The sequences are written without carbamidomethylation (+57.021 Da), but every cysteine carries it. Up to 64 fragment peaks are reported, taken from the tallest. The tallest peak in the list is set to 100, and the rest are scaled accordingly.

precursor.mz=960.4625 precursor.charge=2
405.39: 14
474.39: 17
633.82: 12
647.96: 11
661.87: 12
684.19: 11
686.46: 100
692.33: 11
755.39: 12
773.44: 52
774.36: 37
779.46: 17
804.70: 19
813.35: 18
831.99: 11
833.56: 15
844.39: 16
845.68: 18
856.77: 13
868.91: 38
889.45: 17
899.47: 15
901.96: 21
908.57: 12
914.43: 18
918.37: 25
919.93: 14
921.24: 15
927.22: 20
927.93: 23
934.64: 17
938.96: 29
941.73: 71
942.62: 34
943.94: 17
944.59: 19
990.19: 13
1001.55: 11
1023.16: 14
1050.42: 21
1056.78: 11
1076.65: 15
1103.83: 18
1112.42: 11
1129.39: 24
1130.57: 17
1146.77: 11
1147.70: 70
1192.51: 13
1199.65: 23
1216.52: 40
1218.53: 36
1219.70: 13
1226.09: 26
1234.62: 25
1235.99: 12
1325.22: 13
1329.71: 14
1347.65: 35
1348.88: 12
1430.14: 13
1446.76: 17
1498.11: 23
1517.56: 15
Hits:
1. ATETAVEDTTGASPLASNGK - confident, 99%
PTMs: none; Formula: C78H130N22O34; Monoisotopic mass: 1918.9120 Da; Precursor error: -0.8 ppm; Bonds covered: 9 of 19; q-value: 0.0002; Organism: Ceratopteris richardii; Order taken from the database: A1-A5, T10-G11, P14-A16, S17-K20
Peak annotations:
405.39: 14 (y4)
474.39: 17 (b5)
633.82: 12 (n/a)
647.96: 11 (n/a)
661.87: 12 (n/a)
684.19: 11 (n/a)
686.46: 100 (y7)
692.33: 11 (n/a)
755.39: 12 (y8-H2O)
773.44: 52 (y8)
774.36: 37 (n/a)
779.46: 17 (n/a)
804.70: 19 (n/a)
813.35: 18 (n/a)
831.99: 11 (n/a)
833.56: 15 (n/a)
844.39: 16 (y9)
845.68: 18 (n/a)
856.77: 13 (n/a)
868.91: 38 (n/a)
889.45: 17 (n/a)
899.47: 15 (n/a)
901.96: 21 (n/a)
908.57: 12 (n/a)
914.43: 18 (n/a)
918.37: 25 (b9)
919.93: 14 (n/a)
921.24: 15 (n/a)
927.22: 20 (n/a)
927.93: 23 (n/a)
934.64: 17 (n/a)
938.96: 29 (n/a)
941.73: 71 (n/a)
942.62: 34 (n/a)
943.94: 17 (n/a)
944.59: 19 (n/a)
990.19: 13 (n/a)
1001.55: 11 (b10-H2O)
1023.16: 14 (n/a)
1050.42: 21 (n/a)
1056.78: 11 (n/a)
1076.65: 15 (b11)
1103.83: 18 (y12)
1112.42: 11 (n/a)
1129.39: 24 (n/a)
1130.57: 17 (n/a)
1146.77: 11 (n/a)
1147.70: 70 (b12)
1192.51: 13 (n/a)
1199.65: 23 (n/a)
1216.52: 40 (b13-H2O)
1218.53: 36 (y13)
1219.70: 13 (y13 isotope)
1226.09: 26 (n/a)
1234.62: 25 (b13)
1235.99: 12 (n/a)
1325.22: 13 (n/a)
1329.71: 14 (y14-H2O)
1347.65: 35 (y14)
1348.88: 12 (n/a)
1430.14: 13 (n/a)
1446.76: 17 (y15)
1498.11: 23 (n/a)
1517.56: 15 (n/a)

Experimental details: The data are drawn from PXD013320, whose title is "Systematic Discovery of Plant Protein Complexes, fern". The biological source of the sample is Ceratopteris richardii. Conditions of this sample: run type: fraction series; material: frond extract; extract: native extract, size exclusion chromatography. Digestion: trypsin. Analysis was carried out on Orbitrap Fusion. The fragment scans are low resolution (about ±0.5 m/z).